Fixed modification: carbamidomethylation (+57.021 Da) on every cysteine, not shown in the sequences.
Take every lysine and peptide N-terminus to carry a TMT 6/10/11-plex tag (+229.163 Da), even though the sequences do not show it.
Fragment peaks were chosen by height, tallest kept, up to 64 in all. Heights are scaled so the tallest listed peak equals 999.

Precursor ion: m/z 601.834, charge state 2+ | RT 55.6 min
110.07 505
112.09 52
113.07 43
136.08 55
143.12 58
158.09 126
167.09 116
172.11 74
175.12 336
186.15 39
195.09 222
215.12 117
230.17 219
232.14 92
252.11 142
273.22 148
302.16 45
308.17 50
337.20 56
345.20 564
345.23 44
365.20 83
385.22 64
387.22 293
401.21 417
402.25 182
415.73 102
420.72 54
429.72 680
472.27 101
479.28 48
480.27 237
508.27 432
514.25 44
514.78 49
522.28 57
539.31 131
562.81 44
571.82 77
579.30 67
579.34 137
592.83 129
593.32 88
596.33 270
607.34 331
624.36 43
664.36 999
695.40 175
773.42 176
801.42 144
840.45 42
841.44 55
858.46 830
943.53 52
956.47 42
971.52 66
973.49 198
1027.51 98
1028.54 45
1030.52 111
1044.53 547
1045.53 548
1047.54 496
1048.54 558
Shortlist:
1. DYVGHGIGR (firm, 99%)
PTMs: only the fixed ones
Molecular formula: C50[13C]4H84N15[15N]O15
Calculated monoisotopic mass: 1201.6407 Da
Intensity explained: 69%
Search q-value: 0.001
Protein match: Methionine aminopeptidase (map, B8G1Y8)
Residues: 164-172
Protein's organism: Desulfitobacterium hafniense
Annotated peaks: 110.07 [immonium H] | 112.09 [immonium R-NH3] | 136.08 [immonium Y] | 158.09 [y1-NH3] | 167.09 [int GH-CO] | 175.12 [y1] | 195.09 [int GH] | 215.12 [y2-NH3] | 230.17 [whole tag] | 232.14 [y2] | 252.11 [int GHG] | 308.17 [int HGI] | 345.20 [b1] | 345.23 [y3] | 365.20 [int GHGI] | 385.22 [y4-NH3] | 401.21 [b5++] | 402.25 [y4] | 420.72 [b6-H2O++] | 429.72 [b6++] | 480.27 [a2] | 508.27 [b2] | 514.78 [b8++] | 522.28 [y5-NH3] | 539.31 [y5] | 579.30 [y6-NH3] | 579.34 [a3] | 592.83 [precursor-H2O++] | 593.32 [precursor-NH3++] | 596.33 [y6] | 607.34 [b3] | 664.36 [b4] | 695.40 [y7] | 773.42 [a5] | 801.42 [b5] | 841.44 [y8-NH3] | 858.46 [y8] | 943.53 [a7] | 971.52 [b7] | 1028.54 [b8]

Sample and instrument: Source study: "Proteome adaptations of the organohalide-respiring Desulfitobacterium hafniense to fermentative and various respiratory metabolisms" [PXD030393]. The biological material was derived from Desulfitobacterium hafniense DCB-2. Sample conditions: strain: DCB-2; material: cells; extract: OFF-Gel peptide fraction; fraction: 10. Proteins were digested with trypsin. Tandem mass spectra were obtained on Orbitrap Fusion Lumos by means of HCD fragmentation.